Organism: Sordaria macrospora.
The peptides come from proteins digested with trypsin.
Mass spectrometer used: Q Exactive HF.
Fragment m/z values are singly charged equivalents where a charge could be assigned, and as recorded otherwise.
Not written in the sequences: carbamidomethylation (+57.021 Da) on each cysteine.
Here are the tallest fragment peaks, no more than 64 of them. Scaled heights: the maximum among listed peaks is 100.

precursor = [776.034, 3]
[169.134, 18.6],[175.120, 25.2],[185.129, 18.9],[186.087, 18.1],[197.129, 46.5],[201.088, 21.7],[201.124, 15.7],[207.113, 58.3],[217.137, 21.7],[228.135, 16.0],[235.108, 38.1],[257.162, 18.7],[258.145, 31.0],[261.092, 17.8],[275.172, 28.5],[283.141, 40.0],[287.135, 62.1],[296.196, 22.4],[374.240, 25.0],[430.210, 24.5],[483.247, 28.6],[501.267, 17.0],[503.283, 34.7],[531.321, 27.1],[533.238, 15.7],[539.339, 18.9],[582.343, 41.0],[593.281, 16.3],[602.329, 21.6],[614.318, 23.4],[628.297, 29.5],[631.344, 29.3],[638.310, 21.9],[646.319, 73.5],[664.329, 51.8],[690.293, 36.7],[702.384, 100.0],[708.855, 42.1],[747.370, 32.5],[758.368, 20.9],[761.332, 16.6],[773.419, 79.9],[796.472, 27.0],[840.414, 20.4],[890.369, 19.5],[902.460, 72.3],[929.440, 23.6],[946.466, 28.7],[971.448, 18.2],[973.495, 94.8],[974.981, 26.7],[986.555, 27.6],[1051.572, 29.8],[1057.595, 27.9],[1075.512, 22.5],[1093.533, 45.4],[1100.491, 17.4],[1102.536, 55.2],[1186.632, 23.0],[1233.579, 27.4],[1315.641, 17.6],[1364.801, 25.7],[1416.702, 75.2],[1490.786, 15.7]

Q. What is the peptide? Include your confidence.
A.
1. TGQLTYPANFMEAEAAQEVQK 99%

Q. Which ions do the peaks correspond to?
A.
- y6+, 702.384
- y9+, 973.495
- y7+, 773.419
- b6-H2O+, 646.319
- y8+, 902.460
- b3+, 287.135
- y10+, 1102.536
- b6+, 664.329
- b10+, 1093.533
- internal PAN, 283.141
- internal PANFME, 690.293
- y4+, 503.283
- y2-NH3+, 258.145
- y5+, 631.344
- b9+, 946.466
- y2+, 275.172
- y11+, 1233.579
- y3+, 374.240
- internal PANF, 430.210
- b9-NH3+, 929.440
- y5-NH3+, 614.318
- b10-H2O+, 1075.512
- internal EA, 201.088
- y2-H2O+, 257.162
- internal GQ, 186.087
- internal ME, 261.092
- b5+, 501.267
- internal VQ, 228.135

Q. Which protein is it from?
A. Fatty acid synthase subunit alpha (SMACR_00841, A0A8S8ZM27), residues 1256 to 1276.

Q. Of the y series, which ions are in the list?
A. y2, y3, y4, y5, y6, y7, y8, y9, y10 and y11.

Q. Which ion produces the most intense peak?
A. mz=702.384; ion=y6+; description=the last 6 residues (AQEVQK), charge 1+